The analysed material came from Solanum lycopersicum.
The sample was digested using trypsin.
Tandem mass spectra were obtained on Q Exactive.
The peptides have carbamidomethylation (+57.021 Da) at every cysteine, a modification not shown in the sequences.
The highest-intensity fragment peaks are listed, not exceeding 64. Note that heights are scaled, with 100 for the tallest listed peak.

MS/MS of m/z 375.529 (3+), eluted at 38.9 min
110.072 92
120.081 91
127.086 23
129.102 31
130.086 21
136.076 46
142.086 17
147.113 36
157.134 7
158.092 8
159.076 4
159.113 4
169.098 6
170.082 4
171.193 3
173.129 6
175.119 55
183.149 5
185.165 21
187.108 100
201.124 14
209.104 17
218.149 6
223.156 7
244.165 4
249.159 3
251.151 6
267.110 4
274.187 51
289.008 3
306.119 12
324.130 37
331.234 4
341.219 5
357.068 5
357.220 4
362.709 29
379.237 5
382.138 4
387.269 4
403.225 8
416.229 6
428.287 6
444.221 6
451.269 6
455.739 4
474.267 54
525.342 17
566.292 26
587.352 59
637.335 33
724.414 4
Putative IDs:
  DVDAHIAEVR (0.99)
PTMs: none
Monoisotopic mass: 1123.5622 Da
Backbone bonds with an ion: 6 of 9
Measured neutral mass: 1123.565 Da
Residues whose order the peaks leave open: D1-V2, D3-A4, A7-E8
Assigned peaks:
110.072 immonium H
158.092 y1-NH3
175.119 y1
187.108 a2
209.104 AH internal
223.156 HI-CO internal
251.151 HI internal
274.187 y2
324.130 DAH internal
362.709 y6(2+)
455.739 y8(2+)
474.267 y4
587.352 y5
724.414 y6